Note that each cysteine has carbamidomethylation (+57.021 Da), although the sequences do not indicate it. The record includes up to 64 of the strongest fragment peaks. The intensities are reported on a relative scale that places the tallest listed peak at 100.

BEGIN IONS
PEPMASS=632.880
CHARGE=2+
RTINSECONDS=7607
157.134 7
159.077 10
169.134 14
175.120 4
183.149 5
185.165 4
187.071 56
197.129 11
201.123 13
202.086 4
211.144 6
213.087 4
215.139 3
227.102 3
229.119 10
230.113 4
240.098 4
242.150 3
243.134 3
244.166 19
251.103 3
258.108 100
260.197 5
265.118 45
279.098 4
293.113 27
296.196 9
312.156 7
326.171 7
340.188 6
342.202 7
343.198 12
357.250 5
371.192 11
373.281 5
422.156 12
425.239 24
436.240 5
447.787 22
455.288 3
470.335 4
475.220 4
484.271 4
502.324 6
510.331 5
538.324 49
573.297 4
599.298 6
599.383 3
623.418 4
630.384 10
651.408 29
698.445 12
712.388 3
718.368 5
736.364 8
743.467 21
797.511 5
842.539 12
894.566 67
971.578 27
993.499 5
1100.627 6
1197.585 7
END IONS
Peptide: GEALPVVEIIPK
Chance of being right: 99%
Formula: C59H101N13O17 | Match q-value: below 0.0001 | From protein: D-alanine--D-alanine ligase (ddl, O66806) | Residues: 185-196 | Organism: Aquifex aeolicus
Interpreted peaks:
244.166	y2+
357.250	y3+
470.335	y4+
698.445	y6+
797.511	y7+
894.566	y8+
447.787	y8++
187.071	b2+
258.108	b3+
371.192	b4+
240.098	b3-H2O+
1100.627	b11-H2O+
159.077	a2+
230.113	a3+
343.198	a4+
169.134	internal PV-CO
183.149	internal LP-CO
197.129	internal PV
201.123	internal VE-CO
211.144	internal LP
215.139	internal EI-CO
229.119	internal VE
243.134	internal EI
296.196	internal PVV
342.202	internal VEI
425.239	internal PVVE
455.288	internal VEII
538.324	internal PVVEI
651.408	internal PVVEII
Probably mixed in: YEEVLQELIK/2 at m/z 632.35, with y2+ 260.197, b2+ 293.113, y3+ 373.281, b3+ 422.156, y4+ 502.324, y5+ 630.384, y6+ 743.467, y7+ 842.539, y8+ 971.578

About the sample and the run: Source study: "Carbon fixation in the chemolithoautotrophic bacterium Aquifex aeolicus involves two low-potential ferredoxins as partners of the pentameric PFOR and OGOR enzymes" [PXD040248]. Sample species: Aquifex aeolicus. Experimental condition: strain: VF5; material: cells; medium: SME mineral medium with thiosulfate under H2/CO2; time: late exponential phase; extract: total protein extract (5% SDS), S-Trap digestion. Proteins were cut into peptides with trypsin. How were the spectra acquired? On Q Exactive, using HCD.